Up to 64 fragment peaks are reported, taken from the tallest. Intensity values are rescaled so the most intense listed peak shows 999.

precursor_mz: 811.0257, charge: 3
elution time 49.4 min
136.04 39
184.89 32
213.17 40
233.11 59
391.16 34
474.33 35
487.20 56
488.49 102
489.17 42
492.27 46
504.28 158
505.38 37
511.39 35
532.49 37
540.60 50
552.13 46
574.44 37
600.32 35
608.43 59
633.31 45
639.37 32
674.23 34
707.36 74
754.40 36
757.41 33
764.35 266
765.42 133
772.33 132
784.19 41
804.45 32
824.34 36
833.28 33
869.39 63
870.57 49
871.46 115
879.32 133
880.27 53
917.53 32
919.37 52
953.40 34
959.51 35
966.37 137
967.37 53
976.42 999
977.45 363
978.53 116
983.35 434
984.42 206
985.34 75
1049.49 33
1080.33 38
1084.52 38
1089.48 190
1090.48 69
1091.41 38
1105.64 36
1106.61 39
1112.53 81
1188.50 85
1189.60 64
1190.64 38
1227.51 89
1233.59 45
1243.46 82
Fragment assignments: y4 at 504.28; y5 +E at 633.31; y6 +M at 764.35; y7 +D at 879.32; y8 +P at 976.42; y9 +I at 1089.48; y10 +V at 1188.50; b4 at 552.13; b5 +S at 639.37; b6 +D at 754.40; b7 +D at 869.39; b8 +N at 983.35; b9 +P at 1080.33; b10 +Y at 1243.46; y4-NH3 at 487.20; b8-NH3 at 966.37; y4 isotope at 505.38; y6 isotope at 765.42; y7 isotope at 880.27; b8-NH3 isotope at 967.37; y8 isotope at 977.45; b8 isotope at 984.42; y9 isotope at 1090.48; y10 isotope at 1189.60
Likeliest peptide: YLQM(+15.99)SDDNPYVIPDMEPTMR
Confidence: 0.99
Modified residues: oxidation on M4
Elemental formula: C104H159N25O36S3
Calculated mass: 2430.0542 Da
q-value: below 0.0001
Neutral mass: 2430.055 Da
Order taken from the database: Y1-M4, P17-R20

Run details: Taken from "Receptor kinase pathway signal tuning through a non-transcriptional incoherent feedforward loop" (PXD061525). The sample analysed here came from Arabidopsis thaliana. The sample: treatment: CLE45 peptide; material: roots; dose: 20 nM; time: 3 h treatment; extract: anti-GFP immunoprecipitate, gel lane 15-250 kDa. The sample was digested using trypsin. The instrument in this experiment was Orbitrap Fusion. Low-resolution MS/MS; allow 0.5 m/z on fragment masses.